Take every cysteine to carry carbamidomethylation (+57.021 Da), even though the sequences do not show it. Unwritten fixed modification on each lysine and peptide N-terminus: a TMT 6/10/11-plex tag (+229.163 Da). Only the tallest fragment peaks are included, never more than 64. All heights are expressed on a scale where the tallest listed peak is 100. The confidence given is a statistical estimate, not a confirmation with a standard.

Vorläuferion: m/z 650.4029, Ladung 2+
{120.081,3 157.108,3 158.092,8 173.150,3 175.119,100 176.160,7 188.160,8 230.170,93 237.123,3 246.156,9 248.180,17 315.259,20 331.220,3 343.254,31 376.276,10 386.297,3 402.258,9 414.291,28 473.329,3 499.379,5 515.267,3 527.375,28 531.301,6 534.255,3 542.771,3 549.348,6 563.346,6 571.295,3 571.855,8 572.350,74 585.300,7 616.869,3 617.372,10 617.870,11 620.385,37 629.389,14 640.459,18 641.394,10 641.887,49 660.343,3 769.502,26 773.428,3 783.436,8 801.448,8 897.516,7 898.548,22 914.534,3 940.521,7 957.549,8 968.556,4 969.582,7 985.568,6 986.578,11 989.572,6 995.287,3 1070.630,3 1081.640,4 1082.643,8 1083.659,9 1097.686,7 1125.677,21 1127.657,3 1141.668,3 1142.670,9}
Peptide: IALLEEARR
Assignment confidence: near certain
Molecular formula: C54[13C]4H103N16[15N]O16
Calculated mass: 1298.7873 Da
Error: +3.0 ppm
Cleavages seen: 8 of 8
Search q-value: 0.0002
From protein: Ezrin (EZR, P15311)
Position in protein: 428-436
Neutral mass: 1298.791 Da
Order not fixed by the main ion series: none
Assignments: 175.119 y1+ | 331.220 y2+ | 402.258 y3+ | 531.301 y4+ | 660.343 y5+ | 773.428 y6+ | 957.549 y8+ | 343.254 b1+ | 414.291 b2+ | 527.375 b3+ | 640.459 b4+ | 769.502 b5+ | 898.548 b6+ | 969.582 b7+ | 1125.677 b8+ | 563.346 b8++ | 157.108 y1-H2O+ | 158.092 y1-NH3+ | 940.521 y8-NH3+ | 315.259 a1+ | 386.297 a2+ | 499.379 a3+ | 1097.686 a8+ | 641.394 precursor-H2O++ | 641.887 precursor-NH3++ | 230.170 intact tag

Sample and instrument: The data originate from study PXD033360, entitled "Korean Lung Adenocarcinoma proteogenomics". Source species: Homo sapiens. Sample conditions: material: lung tissue; clinical group: never-smoker lung adenocarcinoma without EGFR or ALK alteration; extract: tryptic peptides, high-pH reversed-phase fraction, global proteome; fraction: 9. Proteins were digested with trypsin. Acquired on Q Exactive with HCD.